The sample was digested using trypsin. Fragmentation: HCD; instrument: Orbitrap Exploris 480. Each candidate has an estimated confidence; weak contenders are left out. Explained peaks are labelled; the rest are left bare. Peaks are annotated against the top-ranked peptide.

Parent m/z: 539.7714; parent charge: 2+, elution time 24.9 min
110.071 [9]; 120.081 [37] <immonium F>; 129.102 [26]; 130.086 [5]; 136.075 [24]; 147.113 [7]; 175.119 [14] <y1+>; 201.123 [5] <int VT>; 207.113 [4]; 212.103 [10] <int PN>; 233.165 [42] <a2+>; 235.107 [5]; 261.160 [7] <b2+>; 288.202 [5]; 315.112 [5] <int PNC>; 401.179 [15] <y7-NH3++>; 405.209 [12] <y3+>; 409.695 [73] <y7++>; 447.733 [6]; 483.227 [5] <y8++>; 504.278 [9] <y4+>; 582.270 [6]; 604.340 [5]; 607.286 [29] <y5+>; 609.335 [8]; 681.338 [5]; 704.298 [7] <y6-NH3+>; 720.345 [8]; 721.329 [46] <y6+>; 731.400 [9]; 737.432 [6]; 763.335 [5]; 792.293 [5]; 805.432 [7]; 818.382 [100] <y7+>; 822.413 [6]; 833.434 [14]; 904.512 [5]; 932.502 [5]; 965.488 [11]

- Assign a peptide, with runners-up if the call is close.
  LFPNCVTER, 0.99
Looks chimeric with: HMEAIVLSMTAKER (3+, m/z 539.28): b5+ 582.270, y5+ 604.340, b6+ 681.338, y7+ 822.413